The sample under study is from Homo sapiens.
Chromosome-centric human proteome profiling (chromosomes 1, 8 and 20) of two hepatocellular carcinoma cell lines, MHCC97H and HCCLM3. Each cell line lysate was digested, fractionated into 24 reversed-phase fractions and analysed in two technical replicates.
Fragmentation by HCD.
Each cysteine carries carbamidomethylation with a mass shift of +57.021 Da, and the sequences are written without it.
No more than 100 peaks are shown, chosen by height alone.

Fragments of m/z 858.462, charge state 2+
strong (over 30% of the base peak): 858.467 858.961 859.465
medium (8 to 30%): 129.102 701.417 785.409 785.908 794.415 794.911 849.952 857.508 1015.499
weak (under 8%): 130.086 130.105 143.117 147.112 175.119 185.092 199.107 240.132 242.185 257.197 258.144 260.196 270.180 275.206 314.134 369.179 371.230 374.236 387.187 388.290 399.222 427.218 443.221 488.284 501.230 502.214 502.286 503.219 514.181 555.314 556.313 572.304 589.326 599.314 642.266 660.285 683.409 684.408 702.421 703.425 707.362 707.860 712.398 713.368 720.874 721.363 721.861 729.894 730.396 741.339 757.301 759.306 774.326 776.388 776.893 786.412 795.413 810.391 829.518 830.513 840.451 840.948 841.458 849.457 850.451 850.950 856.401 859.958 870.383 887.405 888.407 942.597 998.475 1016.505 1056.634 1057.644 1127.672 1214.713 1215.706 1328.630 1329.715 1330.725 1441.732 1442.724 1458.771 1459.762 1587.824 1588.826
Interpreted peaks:
ion	m/z
y1 +K	147.112
y2 +K	275.206
y3 +L	388.290
y6 +PSE	701.417
y7 +K	829.518
y8 +L	942.597
y9 +N	1056.634
y10 +A	1127.672
y11 +S	1214.713
y12 +D	1329.715
y13 +E	1458.771
y13 2+	729.894
y14 +E	1587.824
y14 2+	794.415
b2 +KE	258.144
b3 +E	387.187
b4 +D	502.214
b6 +SA	660.285
b7 +N	774.326
b8 +L	887.405
b9 +K	1015.499
b12 +PSE	1328.630
b13 +L	1441.732
b13 2+	721.363
b14 2+ +K	785.409
y1-H2O	129.102
y1-NH3	130.086
y2-H2O	257.197
y6-H2O	683.409
y13-H2O 2+	720.874
b2-H2O	240.132
b3-H2O	369.179
b6-H2O	642.266
b7-NH3	757.301
b8-NH3	870.383
b9-NH3	998.475
b14-H2O 2+	776.388
b14-NH3 2+	776.893
parent-H2O 2+	849.457
parent-NH3 2+	849.952
int(PS)	185.092
int(LK)	242.185
int(PSE)	314.134
int(ELK)	371.230
int(PSEL)	427.218
int(PSELK)	555.314
y1-H2O 13C	130.105
b4 13C	503.219
int(PSELK) 13C	556.313
y6-H2O 13C	684.408
y6 13C	702.421
y6 13C2	703.425
b13 2+ 13C	721.861
y13 2+ 13C	730.396
b14 2+ 13C	785.908
b14 2+ 13C2	786.412
y14 2+ 13C	794.911
y14 2+ 13C2	795.413
y7 13C	830.513
parent-NH3 2+ 13C	850.451
parent-NH3 2+ 13C2	850.950
b8 13C	888.407
b9 13C	1016.505
y9 13C	1057.644
y11 13C	1215.706
y12 13C	1330.725
b13 13C	1442.724
y14 13C	1588.826
Top hit: KEEDSANLKPSELKK
Match probability: 0.99
Lower-ranked matches: none
Mods: none
Molecular formula: C73H126N20O27
Share of listed intensity explained: 53%
Neutral mass: 1714.909 Da
Order taken from the database: P10-E12